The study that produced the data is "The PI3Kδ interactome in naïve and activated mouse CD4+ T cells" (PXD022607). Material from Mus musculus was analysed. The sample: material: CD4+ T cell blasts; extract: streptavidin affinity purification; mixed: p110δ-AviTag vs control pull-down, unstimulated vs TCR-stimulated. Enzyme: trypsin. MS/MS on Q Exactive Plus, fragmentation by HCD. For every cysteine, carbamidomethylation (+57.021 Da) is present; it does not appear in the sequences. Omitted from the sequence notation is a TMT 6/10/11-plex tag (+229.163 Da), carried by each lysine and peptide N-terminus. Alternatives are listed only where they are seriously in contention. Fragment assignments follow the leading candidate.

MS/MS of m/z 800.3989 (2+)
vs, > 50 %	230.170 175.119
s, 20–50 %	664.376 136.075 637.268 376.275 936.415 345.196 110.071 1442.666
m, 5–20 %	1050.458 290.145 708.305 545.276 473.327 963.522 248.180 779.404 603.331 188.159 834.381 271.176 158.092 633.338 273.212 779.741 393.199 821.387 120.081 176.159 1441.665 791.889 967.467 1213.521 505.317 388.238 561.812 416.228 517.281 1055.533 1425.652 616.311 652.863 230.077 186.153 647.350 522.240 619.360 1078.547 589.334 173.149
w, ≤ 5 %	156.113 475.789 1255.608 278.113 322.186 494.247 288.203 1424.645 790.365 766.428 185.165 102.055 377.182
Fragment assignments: 230.170 (intact tag), 175.119 (y1), 664.376 (y5), 136.075 (immonium Y), 637.268 (b3), 936.415 (b6), 1050.458 (b7), 708.305 (b4), 963.522 (y8), 779.404 (y6), 271.176 (y2-NH3), 158.092 (y1-NH3), 393.199 (b1), 821.387 (b5), 791.889 (parent-NH3²⁺), 1213.521 (b8), 230.077 (DN internal), 647.350 (y5-NH3), 522.240 (b2), 1078.547 (y9), 278.113 (NY internal), 494.247 (a2), 288.203 (y2), 102.055 (immonium E), 377.182 (NYV internal)
Proposed peptide: M[+31.9898]EDALDNYVIR (90%)
Calculated monoisotopic mass: 1598.7813 Da
Bond coverage: 10 of 10
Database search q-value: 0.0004
Protein match: Propionyl-CoA carboxylase alpha chain, mitochondrial (Pcca, Q91ZA3)
Location: 462-472
Protein's organism: Mus musculus